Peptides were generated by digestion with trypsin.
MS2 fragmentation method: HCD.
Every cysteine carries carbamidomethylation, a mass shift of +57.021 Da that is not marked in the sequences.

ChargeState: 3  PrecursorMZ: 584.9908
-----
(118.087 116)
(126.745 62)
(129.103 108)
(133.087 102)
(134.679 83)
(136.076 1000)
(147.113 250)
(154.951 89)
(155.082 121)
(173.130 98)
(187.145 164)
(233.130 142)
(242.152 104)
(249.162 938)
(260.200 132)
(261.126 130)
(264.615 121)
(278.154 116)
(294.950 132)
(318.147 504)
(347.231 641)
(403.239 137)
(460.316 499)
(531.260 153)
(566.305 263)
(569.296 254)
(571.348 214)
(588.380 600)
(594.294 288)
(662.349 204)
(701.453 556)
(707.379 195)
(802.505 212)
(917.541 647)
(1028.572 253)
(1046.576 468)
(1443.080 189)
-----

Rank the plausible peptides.
YLGPYLEDTLQLSLK
Match probability: 0.99

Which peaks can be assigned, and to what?
129.103 -> y1-18, 136.076 -> imm Y, 147.113 -> y1, 155.082 -> int. GP, 233.130 -> int. PY-28, 242.152 -> int. LQ, 249.162 -> a2, 260.200 -> y2, 261.126 -> int. PY, 318.147 -> int. GPY, 347.231 -> y3, 460.316 -> y4, 571.348 -> y5-17, 588.380 -> y5, 594.294 -> b5, 701.453 -> y6, 707.379 -> b6, 802.505 -> y7, 917.541 -> y8, 1028.572 -> y9-18, 1046.576 -> y9

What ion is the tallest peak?
Peak at m/z 136.076, assigned imm Y: the immonium ion of tyrosine.

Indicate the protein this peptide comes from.
Ran-binding protein 6 (RANBP6, O60518), residues 258 to 272.